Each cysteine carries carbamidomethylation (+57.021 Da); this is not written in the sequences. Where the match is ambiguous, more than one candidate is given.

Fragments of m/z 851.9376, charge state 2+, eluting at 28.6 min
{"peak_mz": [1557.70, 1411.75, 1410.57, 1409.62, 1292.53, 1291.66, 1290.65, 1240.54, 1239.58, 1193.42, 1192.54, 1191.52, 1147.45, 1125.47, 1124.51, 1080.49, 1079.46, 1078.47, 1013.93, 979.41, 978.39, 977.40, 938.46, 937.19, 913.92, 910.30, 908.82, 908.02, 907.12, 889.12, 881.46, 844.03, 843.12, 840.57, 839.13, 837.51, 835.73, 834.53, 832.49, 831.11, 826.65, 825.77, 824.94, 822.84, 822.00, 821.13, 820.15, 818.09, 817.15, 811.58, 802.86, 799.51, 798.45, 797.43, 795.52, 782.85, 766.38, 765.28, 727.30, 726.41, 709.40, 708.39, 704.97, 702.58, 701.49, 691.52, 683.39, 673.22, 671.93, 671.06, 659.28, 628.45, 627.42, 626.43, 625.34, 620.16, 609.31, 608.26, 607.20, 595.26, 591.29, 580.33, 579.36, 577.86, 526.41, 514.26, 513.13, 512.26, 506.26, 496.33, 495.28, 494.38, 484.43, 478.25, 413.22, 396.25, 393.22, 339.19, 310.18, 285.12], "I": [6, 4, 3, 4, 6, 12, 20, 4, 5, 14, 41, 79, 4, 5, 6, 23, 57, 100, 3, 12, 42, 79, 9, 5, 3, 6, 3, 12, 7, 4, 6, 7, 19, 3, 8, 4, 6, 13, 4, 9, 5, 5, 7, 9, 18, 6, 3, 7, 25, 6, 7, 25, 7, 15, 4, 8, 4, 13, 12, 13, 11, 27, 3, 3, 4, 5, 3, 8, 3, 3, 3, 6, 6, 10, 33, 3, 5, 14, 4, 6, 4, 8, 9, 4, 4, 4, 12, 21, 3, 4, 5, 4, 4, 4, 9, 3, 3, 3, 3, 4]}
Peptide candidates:
1. VGQQVITPDGEGEVFK, high
PTMs: none
Elemental formula: C75H119N19O26
Calculated monoisotopic mass: 1701.8574 Da
Error: +1.9 ppm
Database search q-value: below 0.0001
Precursor neutral mass: 1701.861 Da
Stretches of unproven order: V1-Q3, P8-D9, G10-E11, G12-E13, F15-K16
Peak labels: b3+ (285.12), y3+ (393.22), b4-NH3+ (396.25), b4+ (413.22), b5-H2O+ (494.38), b5-NH3+ (495.28), b5+ (512.26), y5+ (579.36), b6-NH3+ (608.26), b6-NH3+ isotope (609.31), b6+ (625.34), b6+ isotope (626.43), b7-H2O+ or y6+ (708.39), b7+ (726.41), y7+ (765.28), y7+ isotope (766.38), precursor-H2O++ (843.12), b9+ (938.46), y9+ (977.40), y9+ isotope (978.39), y10+ (1078.47), y10+ isotope (1079.46), b11+ (1124.51), b11+ isotope (1125.47), y11+ (1191.52), y11+ isotope (1192.54), y12+ (1290.65), y12+ isotope (1291.66), b14+ (1409.62), b14+ isotope (1410.57)

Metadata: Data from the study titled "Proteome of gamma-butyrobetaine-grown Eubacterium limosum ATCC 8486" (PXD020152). Sample: Eubacterium limosum. Sample details: strain: ATCC 8486; genome: CP019962.1; material: cells; treatment: gamma-butyrobetaine as growth substrate; dose: 50 mM; medium: defined anaerobic low salt medium. Enzyme used for proteolysis: trypsin. Recorded on Orbitrap Fusion. The fragment scans are low resolution (about ±0.5 m/z).